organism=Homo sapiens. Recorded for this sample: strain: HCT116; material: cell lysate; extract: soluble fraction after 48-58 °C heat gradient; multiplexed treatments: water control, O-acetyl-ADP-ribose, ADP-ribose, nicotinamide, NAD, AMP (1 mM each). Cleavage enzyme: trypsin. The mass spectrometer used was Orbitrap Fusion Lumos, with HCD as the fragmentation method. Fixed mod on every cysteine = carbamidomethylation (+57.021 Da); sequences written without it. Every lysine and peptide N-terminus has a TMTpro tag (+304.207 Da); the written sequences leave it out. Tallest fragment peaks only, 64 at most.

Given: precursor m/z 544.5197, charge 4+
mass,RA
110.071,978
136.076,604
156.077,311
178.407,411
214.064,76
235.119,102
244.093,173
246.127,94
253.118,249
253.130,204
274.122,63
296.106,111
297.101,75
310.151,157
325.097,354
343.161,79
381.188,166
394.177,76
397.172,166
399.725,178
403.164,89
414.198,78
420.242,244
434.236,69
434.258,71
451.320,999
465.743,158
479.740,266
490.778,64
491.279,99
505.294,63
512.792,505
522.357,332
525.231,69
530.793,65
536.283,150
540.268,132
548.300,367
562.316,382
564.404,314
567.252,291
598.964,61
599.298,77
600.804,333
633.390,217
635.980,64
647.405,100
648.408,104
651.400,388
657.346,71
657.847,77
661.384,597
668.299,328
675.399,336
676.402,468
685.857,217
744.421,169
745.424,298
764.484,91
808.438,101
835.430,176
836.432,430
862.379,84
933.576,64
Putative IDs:
* DAGLHCLELGHTGEAGPH (prob. 0.99)
Modifications: only the fixed ones; Chemical formula: C86[13C]7H144N26[15N]2O30S; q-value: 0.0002; Protein match: Phosphoribosylformylglycinamidine synthase (PFAS, O15067); Position in protein: 970-987; Organism: Homo sapiens
Peaks accounted for:
mz,ion
110.071,immonium H
156.077,y1
235.119,y2-H2O
253.130,y2
310.151,y3
381.188,y4
394.177,y8-H2O++
399.725,b5++
403.164,int(CLE)
420.242,b1
479.740,b6++
491.279,b2
536.283,b7++
540.268,parent-NH3++++
548.300,b3
567.252,y6
598.964,b14+++
599.298,b14+++ 13C
600.804,b8++
633.390,a4
657.346,b9++
657.847,b9++ 13C
661.384,b4
668.299,y7
685.857,b10++
862.379,y9